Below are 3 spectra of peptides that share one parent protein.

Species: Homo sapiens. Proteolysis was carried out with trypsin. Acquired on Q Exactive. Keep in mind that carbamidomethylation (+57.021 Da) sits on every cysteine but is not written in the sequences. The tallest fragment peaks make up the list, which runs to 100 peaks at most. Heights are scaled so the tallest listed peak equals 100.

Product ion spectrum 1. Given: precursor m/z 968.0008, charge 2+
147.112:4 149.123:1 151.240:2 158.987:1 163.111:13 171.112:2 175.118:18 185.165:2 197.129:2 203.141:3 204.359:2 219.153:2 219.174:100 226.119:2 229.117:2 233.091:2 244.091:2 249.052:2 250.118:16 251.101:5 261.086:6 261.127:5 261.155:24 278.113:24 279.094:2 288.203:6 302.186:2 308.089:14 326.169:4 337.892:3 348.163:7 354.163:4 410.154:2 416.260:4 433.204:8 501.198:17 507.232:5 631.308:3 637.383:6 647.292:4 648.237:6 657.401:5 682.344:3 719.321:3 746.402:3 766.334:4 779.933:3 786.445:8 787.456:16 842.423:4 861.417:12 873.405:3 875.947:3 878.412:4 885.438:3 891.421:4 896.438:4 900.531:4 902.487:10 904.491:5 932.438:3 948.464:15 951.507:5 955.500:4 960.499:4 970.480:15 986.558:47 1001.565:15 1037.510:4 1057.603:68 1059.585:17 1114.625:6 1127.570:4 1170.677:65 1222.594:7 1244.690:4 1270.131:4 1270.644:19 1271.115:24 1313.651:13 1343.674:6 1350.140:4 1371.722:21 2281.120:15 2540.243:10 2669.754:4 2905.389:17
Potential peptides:
* EELM[Oxidation]M[Oxidation]VLASLEQLQIR (confidence 99%)
What each peak is:
mz,ion
175.118,y1
288.203,y2
354.163,b3-18
416.260,y3
501.198,b4-18
507.232,internal LM[Oxidation]M[Oxidation]V
648.237,b5-18
657.401,y5
786.445,y6
885.438,b8-64
986.558,y8
1057.603,y9
1170.677,y10

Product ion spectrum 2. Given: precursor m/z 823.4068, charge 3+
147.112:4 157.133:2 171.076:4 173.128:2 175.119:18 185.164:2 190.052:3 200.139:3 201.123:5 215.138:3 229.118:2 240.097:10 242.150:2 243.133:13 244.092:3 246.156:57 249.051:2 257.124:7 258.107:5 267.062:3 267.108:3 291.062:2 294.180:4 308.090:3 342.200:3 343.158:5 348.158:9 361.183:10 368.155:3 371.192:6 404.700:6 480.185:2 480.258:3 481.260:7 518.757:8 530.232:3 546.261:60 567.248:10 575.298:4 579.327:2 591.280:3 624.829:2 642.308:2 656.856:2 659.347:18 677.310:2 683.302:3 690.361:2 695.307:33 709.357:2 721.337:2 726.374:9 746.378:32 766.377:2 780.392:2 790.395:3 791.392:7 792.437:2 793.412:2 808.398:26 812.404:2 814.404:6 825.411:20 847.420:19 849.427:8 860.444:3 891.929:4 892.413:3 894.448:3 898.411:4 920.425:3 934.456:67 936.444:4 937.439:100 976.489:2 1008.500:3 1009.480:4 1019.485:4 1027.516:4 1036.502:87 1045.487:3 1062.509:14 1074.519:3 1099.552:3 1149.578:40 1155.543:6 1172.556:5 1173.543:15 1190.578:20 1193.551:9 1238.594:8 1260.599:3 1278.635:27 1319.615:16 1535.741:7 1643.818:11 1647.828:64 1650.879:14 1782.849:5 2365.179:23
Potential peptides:
* HETAQQLEVLEQQSTSLGQDAR (confidence 99%)
What each peak is:
mz,ion
173.128,internal SL-28
175.119,y1
201.123,internal SL
215.138,internal LE-28
229.118,internal EV
240.097,internal EQ-18
242.150,internal QL
243.133,internal LE
244.092,internal QD
246.156,y2
257.124,internal QQ
258.107,internal EQ
267.108,b2
342.200,internal LEV
348.158,b6^2+
361.183,y3
368.155,b3
371.192,internal QLE
404.700,b7^2+
518.757,b9^2+
546.261,y5
567.248,b5
575.298,b10^2+
642.308,y6-17
659.347,y6
677.310,b6-18
695.307,b6
746.378,y7
766.377,y14^2+
780.392,a7
790.395,b7-18
808.398,b7
847.420,y8
934.456,y9
937.439,b8
1019.485,b9-17
1036.502,b9
1045.487,y10-17
1062.509,y10
1149.578,b10
1172.556,y11-18
1173.543,y11-17
1190.578,y11
1260.599,b11-18
1278.635,b11
1319.615,y12

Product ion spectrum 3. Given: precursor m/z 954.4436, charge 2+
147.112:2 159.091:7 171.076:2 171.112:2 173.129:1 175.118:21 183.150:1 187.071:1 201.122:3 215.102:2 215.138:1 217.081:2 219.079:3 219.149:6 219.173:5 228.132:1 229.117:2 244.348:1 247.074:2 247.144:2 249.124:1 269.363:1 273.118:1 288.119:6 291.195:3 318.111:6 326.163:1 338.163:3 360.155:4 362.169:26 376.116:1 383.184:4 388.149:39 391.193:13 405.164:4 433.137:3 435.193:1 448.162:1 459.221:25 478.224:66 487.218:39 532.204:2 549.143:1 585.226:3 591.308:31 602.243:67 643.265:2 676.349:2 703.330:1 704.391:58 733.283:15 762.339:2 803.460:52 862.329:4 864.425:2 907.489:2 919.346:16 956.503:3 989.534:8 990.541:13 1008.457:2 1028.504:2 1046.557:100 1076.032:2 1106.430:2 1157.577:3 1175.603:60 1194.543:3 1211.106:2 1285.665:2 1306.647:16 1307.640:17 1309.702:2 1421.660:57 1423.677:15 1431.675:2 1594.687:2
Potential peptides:
* [Gln->pyro-Glu]-QEFVDMEGWVLLSTDR (confidence 99%)
What each peak is:
mz,ion
159.091,imm. W
173.129,internal LS-28
175.118,y1
187.071,internal EG
201.122,internal LS
215.102,internal VD
217.081,internal TD
219.079,internal DM-28
219.149,internal FV-28
247.074,internal DM
247.144,internal FV
273.118,y2-17
318.111,internal MEG
360.155,a3
362.169,internal FVD
376.116,internal DME
388.149,b3
391.193,y3
433.137,internal DMEG
459.221,a4
478.224,y4
487.218,b4
591.308,y5
602.243,b5
704.391,y6
733.283,b6
803.460,y7
862.329,b7
919.346,b8
989.534,y8
1046.557,y9
1175.603,y10
1306.647,y11
1307.640,y11 isotope
1421.660,y12

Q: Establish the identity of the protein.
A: Laminin subunit alpha-5 (LAMA5, O15230).